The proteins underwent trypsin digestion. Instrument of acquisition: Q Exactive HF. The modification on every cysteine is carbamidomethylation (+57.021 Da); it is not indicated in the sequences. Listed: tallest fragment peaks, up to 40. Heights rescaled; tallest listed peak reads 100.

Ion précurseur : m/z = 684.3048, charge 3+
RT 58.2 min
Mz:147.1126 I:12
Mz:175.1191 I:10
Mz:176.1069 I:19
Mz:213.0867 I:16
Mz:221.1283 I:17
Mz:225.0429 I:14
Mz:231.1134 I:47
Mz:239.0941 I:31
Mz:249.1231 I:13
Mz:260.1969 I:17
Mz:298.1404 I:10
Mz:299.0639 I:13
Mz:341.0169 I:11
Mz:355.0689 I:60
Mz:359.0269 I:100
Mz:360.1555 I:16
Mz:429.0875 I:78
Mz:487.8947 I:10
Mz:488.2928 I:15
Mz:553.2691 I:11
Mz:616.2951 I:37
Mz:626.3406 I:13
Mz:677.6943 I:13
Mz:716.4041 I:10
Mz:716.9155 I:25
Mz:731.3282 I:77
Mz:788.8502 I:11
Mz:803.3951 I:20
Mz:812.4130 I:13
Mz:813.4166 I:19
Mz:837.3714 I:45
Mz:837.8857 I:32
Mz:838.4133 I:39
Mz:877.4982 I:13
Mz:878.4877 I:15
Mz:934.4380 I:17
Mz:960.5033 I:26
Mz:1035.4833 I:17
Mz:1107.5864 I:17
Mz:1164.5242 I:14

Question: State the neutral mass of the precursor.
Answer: The neutral mass is 2049.893 Da, from (m/z − 1.00728) × 3.

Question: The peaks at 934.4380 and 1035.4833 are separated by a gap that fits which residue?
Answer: The step is 101.0453; threonine (T) has residue mass 101.0477 and matches it.

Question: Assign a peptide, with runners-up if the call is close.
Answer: FTEPDPAEETMAEDGQKR
Chance of being right: 99%

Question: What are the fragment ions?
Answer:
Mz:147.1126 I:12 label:?
Mz:175.1191 I:10 label:y1
Mz:176.1069 I:19 label:?
Mz:213.0867 I:16 label:?
Mz:221.1283 I:17 label:a2
Mz:225.0429 I:14 label:?
Mz:231.1134 I:47 label:b2-H2O
Mz:239.0941 I:31 label:?
Mz:249.1231 I:13 label:b2
Mz:260.1969 I:17 label:?
Mz:298.1404 I:10 label:internal PAE
Mz:299.0639 I:13 label:?
Mz:341.0169 I:11 label:?
Mz:355.0689 I:60 label:?
Mz:359.0269 I:100 label:?
Mz:360.1555 I:16 label:b3-H2O
Mz:429.0875 I:78 label:?
Mz:487.8947 I:10 label:?
Mz:488.2928 I:15 label:y4
Mz:553.2691 I:11 label:?
Mz:616.2951 I:37 label:?
Mz:626.3406 I:13 label:?
Mz:677.6943 I:13 label:?
Mz:716.4041 I:10 label:?
Mz:716.9155 I:25 label:?
Mz:731.3282 I:77 label:y13++
Mz:788.8502 I:11 label:y14++
Mz:803.3951 I:20 label:y7
Mz:812.4130 I:13 label:?
Mz:813.4166 I:19 label:?
Mz:837.3714 I:45 label:y15++
Mz:837.8857 I:32 label:?
Mz:838.4133 I:39 label:?
Mz:877.4982 I:13 label:?
Mz:878.4877 I:15 label:?
Mz:934.4380 I:17 label:y8
Mz:960.5033 I:26 label:?
Mz:1035.4833 I:17 label:y9
Mz:1107.5864 I:17 label:?
Mz:1164.5242 I:14 label:y10